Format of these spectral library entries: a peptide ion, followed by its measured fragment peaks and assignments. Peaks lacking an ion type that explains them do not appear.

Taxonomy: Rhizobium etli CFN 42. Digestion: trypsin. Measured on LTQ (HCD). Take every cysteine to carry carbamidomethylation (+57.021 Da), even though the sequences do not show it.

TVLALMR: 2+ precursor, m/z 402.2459
112.088 (1) "imm(R-NH3)"; 157.134 (4) "internal LA-CO"; 158.093 (5) "y1-NH3"; 173.129 (100) "a2"; 175.120 (36) "y1"; 185.129 (4) "internal LA";
201.124 (24) "b2"; 217.138 (2) "internal LM-CO"; 245.133 (2) "internal LM"; 289.134 (8) "y2-NH3"; 298.214 (4) "internal LAL"; 306.161 (3) "y2";
419.245 (9) "y3"; 473.255 (2) "y4-NH3"; 490.282 (27) "y4"; 586.341 (3) "y5-NH3"; 603.367 (97) "y5"; 702.433 (2) "y6"
Conf.: 99%

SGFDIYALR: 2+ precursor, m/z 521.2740
117.067 (6) "a2"; 120.081 (86) "imm(F)"; 145.061 (12) "b2"; 175.120 (20) "y1"; 271.178 (4) "y2-NH3"; 274.120 (3) "b3-H2O";
288.204 (9) "y2"; 292.130 (12) "b3"; 320.125 (8) "internal GFD"; 359.242 (24) "y3"; 376.188 (3) "internal FDI"; 389.147 (4) "b4-H2O";
407.158 (34) "b4"; 635.390 (56) "y5"; 750.417 (100) "y6"; 897.486 (18) "y7"; 954.507 (9) "y8"
Conf.: 99%

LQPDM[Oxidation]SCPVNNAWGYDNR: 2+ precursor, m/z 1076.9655
175.120 (21) "y1"; 213.088 (8) "internal PD"; 225.124 (8) "b2-NH3"; 242.151 (19) "b2"; 289.163 (41) "y2"; 360.125 (24) "internal PDM[Oxidation]";
404.191 (6) "y3"; 447.157 (8) "internal PDM[Oxidation]S"; 567.254 (13) "y4"; 607.188 (7) "internal PDM[Oxidation]SC"; 624.276 (38) "y5"; 810.360 (30) "y6";
881.393 (17) "y7"; 924.393 (5) "y16-CH4SO²⁺"; 956.393 (28) "y16²⁺"; 995.437 (15) "y8"; 1109.483 (29) "y9"; 1288.587 (7) "y11-NH3";
1305.604 (100) "y11"; 1448.618 (4) "y12-NH3"; 1465.629 (15) "y12"; 1552.659 (8) "y13"; 1553.654 (14) "y13 isotope"
Conf.: 99%

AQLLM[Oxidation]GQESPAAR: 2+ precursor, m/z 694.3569
175.120 (18) "y1"; 183.077 (21) "b2-NH3"; 199.182 (11) "internal LL-CO"; 200.104 (89) "b2"; 227.176 (9) "internal LL"; 313.189 (69) "b3";
374.213 (9) "internal LLM[Oxidation]"; 414.248 (28) "y4"; 426.273 (8) "b4"; 481.724 (12) "y9²⁺"; 501.281 (25) "y5"; 538.266 (13) "y10²⁺";
662.358 (13) "precursor-CH4SO²⁺"; 815.404 (100) "y8"; 898.442 (42) "y9-CH4SO"; 962.440 (96) "y9"; 1011.527 (27) "y10-CH4SO"; 1075.524 (50) "y10";
1124.611 (20) "y11-CH4SO"; 1188.611 (31) "y11"
Conf.: 99%

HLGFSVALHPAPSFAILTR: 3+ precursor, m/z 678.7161
110.072 (54) "imm(H)"; 120.082 (8) "imm(F)"; 141.103 (4) "internal PA-CO"; 169.098 (4) "internal PA"; 175.120 (13) "y1"; 223.157 (27) "a2";
251.152 (32) "b2"; 452.769 (16) "y8²⁺"; 481.767 (16) "b9²⁺"; 536.814 (6) "y10²⁺"; 565.813 (7) "b11²⁺"; 596.340 (4) "y11-H2O²⁺";
605.345 (7) "y11²⁺"; 684.387 (5) "a7"; 712.382 (21) "b7"; 797.472 (8) "a8"; 825.466 (39) "b8"; 892.505 (24) "y17²⁺";
904.530 (51) "y8"; 934.533 (5) "a9"; 949.043 (10) "y18²⁺"; 962.528 (10) "b9"; 975.569 (11) "y9"; 1072.621 (100) "y10";
1209.682 (11) "y11"
Conf.: 99%

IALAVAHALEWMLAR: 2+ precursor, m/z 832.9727
110.072 (7) "imm(H)"; 157.134 (11) "a2"; 175.120 (14) "y1"; 185.130 (29) "b2"; 209.104 (11) "internal AH"; 246.157 (6) "y2";
256.167 (17) "internal ALA"; 284.198 (9) "internal LAV"; 298.214 (36) "b3"; 341.256 (9) "a4"; 355.236 (28) "internal ALAV"; 369.252 (33) "b4";
440.326 (6) "a5"; 468.321 (11) "b5"; 539.358 (8) "b6"; 563.798 (21) "y9²⁺"; 599.317 (10) "y10²⁺"; 648.426 (6) "a7";
648.851 (9) "y11²⁺"; 676.363 (19) "y5"; 676.419 (11) "b7"; 684.372 (17) "y12²⁺"; 740.912 (19) "y13²⁺"; 747.456 (13) "b8";
776.432 (11) "y14²⁺"; 805.406 (19) "y6"; 918.491 (41) "y7"; 989.526 (68) "y8"; 1126.589 (98) "y9"; 1197.627 (100) "y10";
1296.695 (34) "y11"; 1367.734 (19) "y12"
Conf.: 99%